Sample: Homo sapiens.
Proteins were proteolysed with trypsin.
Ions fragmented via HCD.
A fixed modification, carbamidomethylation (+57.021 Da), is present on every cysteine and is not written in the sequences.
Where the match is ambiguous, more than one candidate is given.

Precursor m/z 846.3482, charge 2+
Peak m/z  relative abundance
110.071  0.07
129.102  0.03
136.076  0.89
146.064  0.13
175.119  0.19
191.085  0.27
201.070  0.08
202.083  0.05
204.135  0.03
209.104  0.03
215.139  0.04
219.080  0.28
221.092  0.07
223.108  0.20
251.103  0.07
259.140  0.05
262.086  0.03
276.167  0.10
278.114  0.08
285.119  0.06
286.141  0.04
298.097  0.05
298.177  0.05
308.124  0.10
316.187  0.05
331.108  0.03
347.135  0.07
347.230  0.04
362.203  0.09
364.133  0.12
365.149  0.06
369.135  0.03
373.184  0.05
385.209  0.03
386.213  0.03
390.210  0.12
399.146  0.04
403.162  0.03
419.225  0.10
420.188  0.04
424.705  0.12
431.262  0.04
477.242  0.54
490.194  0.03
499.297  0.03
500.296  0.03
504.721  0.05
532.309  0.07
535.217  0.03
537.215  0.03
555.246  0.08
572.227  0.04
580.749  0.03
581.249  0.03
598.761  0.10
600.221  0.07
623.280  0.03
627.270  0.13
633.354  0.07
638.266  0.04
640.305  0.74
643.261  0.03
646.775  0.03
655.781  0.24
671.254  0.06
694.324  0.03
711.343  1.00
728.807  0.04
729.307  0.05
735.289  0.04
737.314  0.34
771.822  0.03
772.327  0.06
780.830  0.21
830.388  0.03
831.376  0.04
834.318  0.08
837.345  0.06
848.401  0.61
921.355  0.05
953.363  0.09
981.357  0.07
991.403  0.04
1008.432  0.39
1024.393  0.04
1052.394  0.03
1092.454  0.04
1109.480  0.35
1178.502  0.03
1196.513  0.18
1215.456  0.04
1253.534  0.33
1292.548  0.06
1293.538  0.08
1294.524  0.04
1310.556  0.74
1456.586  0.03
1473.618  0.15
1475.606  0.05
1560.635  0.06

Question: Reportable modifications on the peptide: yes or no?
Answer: No, there is none to report.

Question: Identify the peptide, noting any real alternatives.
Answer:
* MSYGGSTCHAYSNTR, probability 99%

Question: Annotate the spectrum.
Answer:
110.071 immonium H
136.076 immonium Y
175.119 y1
191.085 a2
201.070 b2-H2O
202.083 SN internal
209.104 HA internal
219.080 b2
221.092 YG internal
223.108 SY-CO internal
251.103 SY internal
259.140 y2-NH3
262.086 TC internal
276.167 y2
278.114 YGG internal
298.097 CH internal
308.124 SYG internal
347.135 YSN-H2O internal
364.133 b3-H2O
365.149 YSN internal
369.135 CHA internal
373.184 y3-NH3
390.210 y3
399.146 TCH internal
424.705 y7^2+
477.242 y4
504.721 y8^2+
555.246 y9^2+
598.761 y10^2+
623.280 y5-NH3
627.270 y11^2+
640.305 y5
646.775 y12-H2O^2+
655.781 y12^2+
711.343 y6
728.807 y13-NH3^2+
729.307 y13-NH3^2+ isotope
737.314 y13^2+
771.822 y14-H2O^2+
772.327 y14-H2O^2+ isotope
780.830 y14^2+
830.388 y7-H2O
831.376 y7-NH3
837.345 prec-H2O^2+
848.401 y7
953.363 a9
981.357 b9
991.403 y8-NH3
1008.432 y8
1024.393 a10
1052.394 b10
1092.454 y9-NH3
1109.480 y9
1178.502 y10-H2O
1196.513 y10
1215.456 b11
1253.534 y11
1292.548 y12-H2O
1293.538 y12-NH3
1310.556 y12
1456.586 y13-NH3
1473.618 y13